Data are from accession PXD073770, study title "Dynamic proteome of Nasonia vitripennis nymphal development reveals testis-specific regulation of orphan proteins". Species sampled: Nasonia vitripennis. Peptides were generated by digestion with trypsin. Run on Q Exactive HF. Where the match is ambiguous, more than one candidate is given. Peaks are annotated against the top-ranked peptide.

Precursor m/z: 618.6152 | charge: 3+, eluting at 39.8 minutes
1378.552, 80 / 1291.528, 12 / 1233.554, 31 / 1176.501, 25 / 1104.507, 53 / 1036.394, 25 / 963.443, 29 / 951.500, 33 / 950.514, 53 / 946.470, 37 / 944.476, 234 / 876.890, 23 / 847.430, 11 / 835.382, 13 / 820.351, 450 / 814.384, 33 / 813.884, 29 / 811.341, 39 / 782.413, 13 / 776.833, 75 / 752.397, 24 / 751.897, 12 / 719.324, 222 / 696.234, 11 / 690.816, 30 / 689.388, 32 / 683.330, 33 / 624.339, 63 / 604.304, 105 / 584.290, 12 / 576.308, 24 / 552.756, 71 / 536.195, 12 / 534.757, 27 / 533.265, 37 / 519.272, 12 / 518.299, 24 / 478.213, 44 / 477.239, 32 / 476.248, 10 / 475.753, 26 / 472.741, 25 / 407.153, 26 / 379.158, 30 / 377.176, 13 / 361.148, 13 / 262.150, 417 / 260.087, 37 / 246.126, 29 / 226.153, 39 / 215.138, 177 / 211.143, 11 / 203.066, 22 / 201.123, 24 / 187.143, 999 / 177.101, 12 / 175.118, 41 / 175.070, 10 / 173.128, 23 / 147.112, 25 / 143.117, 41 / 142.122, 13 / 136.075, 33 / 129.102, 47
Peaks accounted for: 175.118 y1, 262.150 y2, 377.176 y3, 476.248 y4, 533.265 y5, 604.304 y6, 719.324 y7, 847.430 y8, 944.476 y9, 472.741 y9 2+, 1104.507 y10, 552.756 y10 2+, 1233.554 y11, 690.816 y12 2+, 776.833 y14 2+, 820.351 y15 2+, 876.890 y16 2+, 215.138 b2, 811.341 y15-H2O 2+, 187.143 a2, 173.128 internal LS-CO, 175.070 internal SD-CO, 201.123 internal LS, 203.066 internal SD, 226.153 internal PK, 260.087 internal SDG, 407.153 internal SDGF
Best match: TLSDGFEC(+57.02)PKDAGVDSR, 99%
Molecular formula: C76H120N22O30S
Theoretical neutral mass: 1852.8261 Da
Mass error: -1.3 ppm
Bonds covered: 15 of 16
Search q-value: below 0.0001
Protein: Chitin-binding type-2 domain-containing protein (A0A7M6W8F9)
Residues: 153-169